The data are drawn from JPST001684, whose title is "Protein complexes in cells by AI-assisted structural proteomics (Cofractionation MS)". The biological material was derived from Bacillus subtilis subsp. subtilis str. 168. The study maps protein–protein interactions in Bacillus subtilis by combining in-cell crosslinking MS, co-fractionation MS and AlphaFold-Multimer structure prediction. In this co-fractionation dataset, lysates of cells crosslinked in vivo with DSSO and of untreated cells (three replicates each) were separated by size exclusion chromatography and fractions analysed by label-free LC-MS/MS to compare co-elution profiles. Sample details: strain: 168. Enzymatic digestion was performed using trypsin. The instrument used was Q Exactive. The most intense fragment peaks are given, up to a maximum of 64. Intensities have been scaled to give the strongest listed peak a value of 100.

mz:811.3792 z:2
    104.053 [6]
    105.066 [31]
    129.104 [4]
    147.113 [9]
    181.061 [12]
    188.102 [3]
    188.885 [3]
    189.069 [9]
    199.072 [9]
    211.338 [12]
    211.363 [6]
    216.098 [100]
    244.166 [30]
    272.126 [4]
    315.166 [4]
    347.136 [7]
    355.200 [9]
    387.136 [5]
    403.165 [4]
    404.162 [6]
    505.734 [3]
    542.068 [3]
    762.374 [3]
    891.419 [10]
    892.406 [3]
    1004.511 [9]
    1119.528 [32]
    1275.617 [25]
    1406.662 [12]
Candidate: SQMGVDIEQNFEPK
Confidence: 0.99
Modifications: none; Molecular formula: C69H108N18O25S; Mass error: -0.9 ppm; Bond coverage: 9 of 13; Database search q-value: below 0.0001; Protein match: DNA topoisomerase 1 (topA, P39814); Organism: Bacillus subtilis
Peaks accounted for: 147.113 (y1+) | 244.166 (y2+) | 762.374 (y6+) | 891.419 (y7+) | 1004.511 (y8+) | 1119.528 (y9+) | 1275.617 (y11+) | 1406.662 (y12+) | 216.098 (b2+) | 347.136 (b3+) | 404.162 (b4+) | 129.104 (y1-H2O+) | 355.200 (y3-H2O+) | 199.072 (b2-NH3+) | 387.136 (b4-NH3+) | 188.102 (a2+) | 189.069 (internal MG) | 272.126 (internal GVD) | 403.165 (internal MGVD) | 104.053 (imm(M))